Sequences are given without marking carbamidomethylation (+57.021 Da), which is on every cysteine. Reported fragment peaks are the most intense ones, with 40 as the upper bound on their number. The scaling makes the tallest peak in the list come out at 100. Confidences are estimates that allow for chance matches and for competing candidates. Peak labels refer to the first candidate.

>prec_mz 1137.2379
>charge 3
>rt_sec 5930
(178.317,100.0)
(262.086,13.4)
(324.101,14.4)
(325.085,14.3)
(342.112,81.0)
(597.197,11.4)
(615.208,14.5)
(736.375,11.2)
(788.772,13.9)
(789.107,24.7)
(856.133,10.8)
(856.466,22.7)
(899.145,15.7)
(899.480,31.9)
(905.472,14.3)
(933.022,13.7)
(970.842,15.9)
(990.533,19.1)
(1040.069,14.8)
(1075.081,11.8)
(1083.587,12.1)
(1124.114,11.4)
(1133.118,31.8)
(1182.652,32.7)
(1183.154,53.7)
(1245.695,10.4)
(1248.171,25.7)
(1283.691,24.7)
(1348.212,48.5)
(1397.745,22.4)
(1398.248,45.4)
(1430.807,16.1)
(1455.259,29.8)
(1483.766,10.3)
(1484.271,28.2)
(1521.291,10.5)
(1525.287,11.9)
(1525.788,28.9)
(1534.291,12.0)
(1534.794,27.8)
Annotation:
342.112: y2
1398.248: b26^2
1525.788: b29-18^2
1484.271: b28^2
1534.794: b29^2
1430.807: b13
615.208: y5
324.101: y2-18
905.472: b8
597.197: y5-18
1245.695: b11
Ranking:
  AFTQKTIDRLAGKPTHINVSVVM[Oxidation]AEADGTCY (0.60)
Observed mass: 3408.692 Da

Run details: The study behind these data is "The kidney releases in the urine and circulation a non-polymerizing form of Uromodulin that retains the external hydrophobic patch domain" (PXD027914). Sample: Homo sapiens. Recorded for this sample: method: Orbitrap Fusion Lumos, chymotrypsin digest, EThcD. Proteins were digested with chymotrypsin. The fragmentation method was HCD.